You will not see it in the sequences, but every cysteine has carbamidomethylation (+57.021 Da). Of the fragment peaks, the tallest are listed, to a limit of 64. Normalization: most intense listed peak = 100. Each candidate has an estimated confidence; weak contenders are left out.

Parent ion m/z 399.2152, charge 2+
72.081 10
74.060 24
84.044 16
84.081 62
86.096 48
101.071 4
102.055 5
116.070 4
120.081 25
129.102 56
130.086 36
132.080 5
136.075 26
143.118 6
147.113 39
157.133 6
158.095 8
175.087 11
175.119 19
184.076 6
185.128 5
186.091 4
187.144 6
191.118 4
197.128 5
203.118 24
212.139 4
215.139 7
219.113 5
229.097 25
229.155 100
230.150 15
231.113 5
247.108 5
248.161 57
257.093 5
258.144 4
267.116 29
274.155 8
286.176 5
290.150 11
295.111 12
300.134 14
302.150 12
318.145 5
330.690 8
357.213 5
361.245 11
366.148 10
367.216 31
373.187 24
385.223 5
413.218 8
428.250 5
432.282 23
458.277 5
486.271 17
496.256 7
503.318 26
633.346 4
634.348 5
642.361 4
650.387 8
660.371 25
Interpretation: M(+15.99)FAAITK
Confidence: 99%
Alternative assignments: -
Formula: C36H60N8O10S; Theoretical neutral mass: 796.4153 Da; Explained intensity: 58%; Cleavages seen: 6 of 6; Protein: Tic22-like family protein (KIW84_012783, A0A9D5BIU7); Location: 136-142; Observed mass: 796.416 Da; Order taken from the database: none
Fragment annotation: imm K-NH3 at 84.081; y(2) at 248.161; y(1)-H2O at 129.102; imm L/I at 86.096; y(1) at 147.113; y(1)-NH3 at 130.086; precursor-CH4SO^2 at 367.216; a(2) at 267.116; y(5) at 503.318; imm F at 120.081; b(4)-CH4SO at 373.187; imm T at 74.060; y(4) at 432.282; b(5)-CH4SO at 486.271; y(2)-H2O at 230.150; b(3)-CH4SO at 302.150; b(2) at 295.111; y(3) at 361.245; int(FAA) at 290.150; b(3) at 366.148; y(6) at 650.387; int(AAIT) at 357.213; b(2)-CH4SO at 231.113; int(AIT) at 286.176

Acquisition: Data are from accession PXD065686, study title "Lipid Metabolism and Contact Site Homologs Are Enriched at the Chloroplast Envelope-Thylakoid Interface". The analysed material came from Lathyrus oleraceus. The sample was digested using trypsin. Mass spectrometer used: Orbitrap Eclipse.